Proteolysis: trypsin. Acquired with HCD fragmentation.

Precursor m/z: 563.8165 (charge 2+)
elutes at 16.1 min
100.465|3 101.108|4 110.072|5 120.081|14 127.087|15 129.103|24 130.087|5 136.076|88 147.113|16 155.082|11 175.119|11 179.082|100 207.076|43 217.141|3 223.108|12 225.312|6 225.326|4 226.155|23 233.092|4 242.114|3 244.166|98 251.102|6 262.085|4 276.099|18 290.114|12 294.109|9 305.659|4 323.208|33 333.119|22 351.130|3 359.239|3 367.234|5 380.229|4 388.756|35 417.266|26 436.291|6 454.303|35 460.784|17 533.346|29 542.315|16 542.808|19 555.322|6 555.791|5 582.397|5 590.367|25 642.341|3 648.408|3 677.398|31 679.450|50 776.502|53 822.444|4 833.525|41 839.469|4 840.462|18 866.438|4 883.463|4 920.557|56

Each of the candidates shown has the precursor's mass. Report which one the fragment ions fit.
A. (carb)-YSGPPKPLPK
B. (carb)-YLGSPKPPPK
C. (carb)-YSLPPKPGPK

(carb)-YSGPPKPLPK, choice A. b and y ions matched: 15 for A, 6 for B and 9 for C.

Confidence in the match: 90%
Fragment assignments:
* 147.113 = y1+ +K
* 244.166 = y2+ +P
* 454.303 = y4+ +PL
* 582.397 = y5+ +K
* 679.450 = y6+ +P
* 776.502 = y7+ +P
* 388.756 = y7++
* 833.525 = y8+ +G
* 417.266 = y8++
* 920.557 = y9+ +S
* 460.784 = y9++
* 207.076 = b1+ +(carb)-Y
* 294.109 = b2+ +S
* 351.130 = b3+ +G
* 883.463 = b8+
* 129.103 = y1-H2O+
* 130.087 = y1-NH3+
* 226.155 = y2-H2O+
* 436.291 = y4-H2O+
* 276.099 = b2-H2O+
* 333.119 = b3-H2O+
* 866.438 = b8-NH3+
* 179.082 = a1+
* 127.087 = GP-CO internal
* 155.082 = GP internal
* 242.114 = SGP internal
* 323.208 = PPK internal
* 380.229 = GPPK internal
* 533.346 = PPKPL internal
* 101.108 = imm. K
* 136.076 = imm. Y